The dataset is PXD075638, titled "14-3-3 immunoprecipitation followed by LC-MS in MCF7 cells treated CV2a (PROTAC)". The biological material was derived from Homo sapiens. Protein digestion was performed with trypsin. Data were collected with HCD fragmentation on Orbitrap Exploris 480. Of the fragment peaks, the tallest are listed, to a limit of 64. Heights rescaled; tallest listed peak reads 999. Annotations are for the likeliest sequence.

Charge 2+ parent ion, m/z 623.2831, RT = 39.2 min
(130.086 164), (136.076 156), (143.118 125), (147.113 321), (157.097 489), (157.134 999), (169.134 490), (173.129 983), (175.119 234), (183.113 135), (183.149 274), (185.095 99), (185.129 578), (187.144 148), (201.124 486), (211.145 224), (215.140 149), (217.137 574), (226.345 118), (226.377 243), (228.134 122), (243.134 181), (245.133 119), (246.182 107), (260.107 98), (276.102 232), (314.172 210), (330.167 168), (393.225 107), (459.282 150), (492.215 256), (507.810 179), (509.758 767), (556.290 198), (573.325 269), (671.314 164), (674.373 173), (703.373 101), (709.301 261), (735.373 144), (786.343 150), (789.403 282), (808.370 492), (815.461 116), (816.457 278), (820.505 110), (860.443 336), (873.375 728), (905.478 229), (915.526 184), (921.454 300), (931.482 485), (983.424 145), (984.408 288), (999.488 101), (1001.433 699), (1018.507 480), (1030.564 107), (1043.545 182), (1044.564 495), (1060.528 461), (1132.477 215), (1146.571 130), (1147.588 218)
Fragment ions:
  175.119 y1 +R
  393.225 y3 +FA
  556.290 y4 +Y
  671.314 y5 +D
  786.343 y6 +D
  873.375 y7 +S
  1001.433 y8 +Q
  1132.477 y9 +M
  245.133 b2 +IM
  983.424 y8-H2O
  984.408 y8-NH3
  492.215 y8-H2O^2
  217.137 a2
  136.076 imm Y
What it could be:
  IMQSDDYFAR - 99%
Molecular formula: C54H80N14O18S; Precursor error: +1.7 ppm; Backbone bonds with an ion: 8 of 9; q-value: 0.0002; Protein: Signal-induced proliferation-associated 1-like protein 2 (SIPA1L2, Q9P2F8); Protein positions: 27-36; Taxon: Homo sapiens; Neutral mass: 1244.552 Da; Order not shown by the fragments: F8-A9
Probable second peptide in the scan: VGAPLVC[Carbamidomethyl]C[Carbamidomethyl]EIK/2 at m/z 623.32, with y1 147.113, b2 157.097, b3 228.134, y5 709.301, y6 808.370, y7 921.454, y8 1018.507, y10 1146.571